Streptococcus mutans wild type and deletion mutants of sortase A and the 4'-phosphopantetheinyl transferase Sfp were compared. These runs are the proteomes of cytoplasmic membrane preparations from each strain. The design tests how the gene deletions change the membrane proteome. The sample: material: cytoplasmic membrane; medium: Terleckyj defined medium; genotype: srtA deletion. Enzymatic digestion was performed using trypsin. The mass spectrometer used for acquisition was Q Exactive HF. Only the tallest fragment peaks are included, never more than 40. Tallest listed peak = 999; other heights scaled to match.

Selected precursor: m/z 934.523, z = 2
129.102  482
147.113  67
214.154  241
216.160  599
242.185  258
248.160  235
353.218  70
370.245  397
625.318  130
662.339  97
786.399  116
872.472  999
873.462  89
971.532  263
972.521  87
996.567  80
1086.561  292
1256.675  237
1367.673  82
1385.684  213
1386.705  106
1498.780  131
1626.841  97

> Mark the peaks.
y1 (147.11), y2 (248.16), y6 (662.34), y8 (872.47), y9 (971.53), y10 (1086.56), y12 (1256.68), y14 (1498.78), y15 (1626.84), b2 (242.19), b3 (370.25), b9 (996.57), y1-H2O (129.10), b3-NH3 (353.22), internal PLGELD (625.32)

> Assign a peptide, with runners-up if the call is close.
LKQIEGLDVPLGELDTK
Confidence: 99%

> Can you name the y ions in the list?
y1, y2, y6, y8, y9, y10, y12, y14 and y15.